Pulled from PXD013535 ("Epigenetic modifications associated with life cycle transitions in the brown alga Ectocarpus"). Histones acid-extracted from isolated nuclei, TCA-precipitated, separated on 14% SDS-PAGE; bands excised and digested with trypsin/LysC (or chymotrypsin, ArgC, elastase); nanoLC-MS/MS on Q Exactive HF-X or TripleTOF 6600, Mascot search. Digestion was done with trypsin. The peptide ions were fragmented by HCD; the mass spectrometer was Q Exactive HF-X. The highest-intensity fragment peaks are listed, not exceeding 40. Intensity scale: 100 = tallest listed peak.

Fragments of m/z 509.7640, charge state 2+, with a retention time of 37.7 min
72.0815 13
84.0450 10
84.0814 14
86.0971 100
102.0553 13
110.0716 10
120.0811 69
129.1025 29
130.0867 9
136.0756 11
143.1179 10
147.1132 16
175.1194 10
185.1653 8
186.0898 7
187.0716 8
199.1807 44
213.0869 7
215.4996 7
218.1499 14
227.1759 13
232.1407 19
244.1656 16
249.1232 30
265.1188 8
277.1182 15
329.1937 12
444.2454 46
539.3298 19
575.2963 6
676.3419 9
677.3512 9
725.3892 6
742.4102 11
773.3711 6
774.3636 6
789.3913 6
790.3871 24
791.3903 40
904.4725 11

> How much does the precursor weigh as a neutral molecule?
First m/z − 1.00728, then × 2: 1017.513 Da.

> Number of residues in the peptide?
Length: 9 residues.

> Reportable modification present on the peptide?
No reportable modification.

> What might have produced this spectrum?
FENAIPEAK 99%

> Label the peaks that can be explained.
86.0971 (imm. L/I); 120.0811 (imm. F); 444.2454 (y4); 249.1232 (a2); 129.1025 (y1-H2O); 147.1132 (y1); 277.1182 (b2); 218.1499 (y2); 84.0814 (imm. K-NH3); 102.0553 (imm. E); 742.4102 (y7); 84.0450 (imm. E-H2O); 130.0867 (y1-NH3); 725.3892 (y7-NH3)

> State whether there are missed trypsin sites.
None.

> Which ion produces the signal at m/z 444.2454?
The annotation at m/z 444.2454 is y4, which stands for the last 4 residues (PEAK), charge 1+.